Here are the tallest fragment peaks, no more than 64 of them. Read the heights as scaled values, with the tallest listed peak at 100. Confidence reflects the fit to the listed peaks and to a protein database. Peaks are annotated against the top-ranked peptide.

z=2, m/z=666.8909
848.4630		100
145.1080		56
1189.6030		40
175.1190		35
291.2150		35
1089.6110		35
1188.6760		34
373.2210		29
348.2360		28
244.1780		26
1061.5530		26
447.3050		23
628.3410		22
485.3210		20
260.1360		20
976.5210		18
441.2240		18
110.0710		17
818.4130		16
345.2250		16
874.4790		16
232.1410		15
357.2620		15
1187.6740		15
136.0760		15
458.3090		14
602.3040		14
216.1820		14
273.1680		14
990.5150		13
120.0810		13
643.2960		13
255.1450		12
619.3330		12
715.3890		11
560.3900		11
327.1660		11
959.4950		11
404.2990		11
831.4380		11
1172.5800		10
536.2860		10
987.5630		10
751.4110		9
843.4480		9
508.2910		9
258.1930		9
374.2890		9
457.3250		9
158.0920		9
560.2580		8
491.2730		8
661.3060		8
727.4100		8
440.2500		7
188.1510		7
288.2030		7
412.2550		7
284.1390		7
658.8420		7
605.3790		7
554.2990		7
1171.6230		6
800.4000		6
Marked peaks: 175.1190 is y1 +R | 751.4110 is y7 | 848.4630 is y8 +P | 976.5210 is y9 +Q | 1089.6110 is y10 +L | 244.1780 is b1 +(itraq4)-V | 357.2620 is b2 +L | 485.3210 is b3 +Q | 158.0920 is y1-NH3 | 831.4380 is y8-NH3 | 959.4950 is y9-NH3 | 216.1820 is a1 | 457.3250 is a3 | 327.1660 is PGTA internal | 440.2500 is PGTAL internal | 120.0810 is imm F | 145.1080 is whole tag
Call: (itraq4)-VLQPGTALFSR
Confidence: near certain
Modifications: an iTRAQ 4-plex tag on the N-terminus
Error: -0.8 ppm
Explained intensity: 37%
Bond coverage: 5 of 10
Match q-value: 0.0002
Taxon: Mus musculus
Residues whose order the peaks leave open: G5-S10

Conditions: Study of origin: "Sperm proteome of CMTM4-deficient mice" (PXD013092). The sample comes from Mus musculus. Sample conditions: material: sperm; itraq mix: Cmtm4 knockout and wild type. Digest: trypsin. The experiment used Q Exactive as its mass spectrometer.